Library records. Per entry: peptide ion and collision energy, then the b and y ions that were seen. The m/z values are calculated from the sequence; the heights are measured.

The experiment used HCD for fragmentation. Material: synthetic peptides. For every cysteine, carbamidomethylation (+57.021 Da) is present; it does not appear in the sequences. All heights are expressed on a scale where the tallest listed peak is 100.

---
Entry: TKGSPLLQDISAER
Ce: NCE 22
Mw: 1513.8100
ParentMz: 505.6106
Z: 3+
ions:
- [175.1190, 3, "y1"]
- [230.1499, 8, "b2"]
- [231.6190, 2, "y4++"]
- [236.1317, 3, "b5++"]
- [288.1610, 8, "y5++"]
- [292.6738, 7, "b6++"]
- [304.1616, 4, "y2"]
- [345.6745, 2, "y6++"]
- [349.2158, 26, "b7++"]
- [374.2034, 15, "b4"]
- [375.1987, 20, "y3"]
- [409.7038, 24, "y7++"]
- [413.2451, 16, "b8++"]
- [462.2307, 100, "y4"]
- [466.2458, 14, "y8++"]
- [470.7585, 28, "b9++"]
- [471.2562, 16, "b5"]
- [527.3006, 9, "b10++"]
- [570.8166, 5, "b11++"]
- [571.3142, 19, "y10++"]
- [575.3148, 33, "y5"]
- [584.3402, 81, "b6"]
- [643.3409, 1, "y12++"]
- [690.3417, 82, "y6"]
- [697.4243, 40, "b7"]
- [818.4003, 42, "y7"]
- [825.4828, 7, "b8"]
- [931.4843, 4, "y8"]
- [940.5098, 24, "b9"]

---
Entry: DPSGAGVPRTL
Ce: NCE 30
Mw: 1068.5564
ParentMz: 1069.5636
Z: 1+
ions:
- [485.1991, 1, "b6"]
- [486.3035, 2, "y4"]
- [584.2675, 3, "b7"]
- [954.5367, 100, "y10"]

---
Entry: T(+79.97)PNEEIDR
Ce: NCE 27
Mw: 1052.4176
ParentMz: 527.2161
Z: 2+
ions:
- [175.1190, 27, "y1"]
- [279.0740, 9, "b2"]
- [290.1459, 13, "y2"]
- [388.1827, 3, "y6++"]
- [403.2299, 18, "y3"]
- [436.7090, 100, "y7++"]
- [532.2725, 28, "y4"]
- [661.3151, 85, "y5"]
- [775.3581, 55, "y6"]
- [872.4108, 80, "y7"]